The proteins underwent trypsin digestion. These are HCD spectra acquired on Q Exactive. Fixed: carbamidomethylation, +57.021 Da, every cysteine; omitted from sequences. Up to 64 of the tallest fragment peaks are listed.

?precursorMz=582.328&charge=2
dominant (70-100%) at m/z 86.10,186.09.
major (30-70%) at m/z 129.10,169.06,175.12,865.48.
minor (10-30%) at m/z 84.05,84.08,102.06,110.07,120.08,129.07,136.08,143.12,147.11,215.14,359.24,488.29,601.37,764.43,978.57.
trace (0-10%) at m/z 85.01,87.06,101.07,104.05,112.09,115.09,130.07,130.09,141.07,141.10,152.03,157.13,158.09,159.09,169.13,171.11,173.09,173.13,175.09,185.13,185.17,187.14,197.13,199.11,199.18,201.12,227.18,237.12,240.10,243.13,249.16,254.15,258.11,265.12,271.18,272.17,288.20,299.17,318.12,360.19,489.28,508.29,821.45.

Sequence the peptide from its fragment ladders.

The uncharged mass of the precursor at m/z 582.328 (2+) is 1162.641 Da.

Stepping through the y ions from the C-terminus, beginning from water plus a proton (19.018):
y1 175.12: +156.10 = R
y2 288.20: +113.08 = L/I
y3 359.24: +71.04 = A
y4 488.29: +129.05 = E
y5 601.37: +113.08 = L/I
y6 764.43: +163.06 = Y
y7 865.48: +101.05 = T
y8 978.57: +113.09 = L/I
MH+ - last y ion: 185.08 = tentatively A + N, or G + Q, order unknown

Reading the b ions from the N-terminus, with a proton (1.007) as the start:
b2 186.09: +185.08 = tentatively A + N, or G + Q, order unknown
b3 299.17: +113.08 = L/I

From these steps alone: (185.08 Da)LTYLEALR. I and L are not distinguished.

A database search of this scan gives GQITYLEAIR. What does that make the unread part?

Gap 185.08 -> GQ (185.080)
Its calculated mass is 1162.635 Da, and the precursor gives 1162.641.

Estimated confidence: confident, 99%
Fragment ions: 186.09 -> b2, 86.10 -> immonium L/I, 865.48 -> y7, 169.06 -> b2-17, 175.12 -> y1, 136.08 -> immonium Y, 764.43 -> y6, 978.57 -> y8, 601.37 -> y5, 84.05 -> immonium E-18, 359.24 -> y3, 488.29 -> y4, 215.14 -> internal IT, 102.06 -> immonium E, 158.09 -> a2, 197.13 -> internal IT-18, 187.14 -> internal IT-28, 101.07 -> immonium Q, 237.12 -> internal TY-28, 299.17 -> b3, 265.12 -> internal TY, 243.13 -> internal LE, 271.18 -> a3, 288.20 -> y2, 112.09 -> immonium R-17, 157.13 -> internal AI-28, 185.13 -> internal AI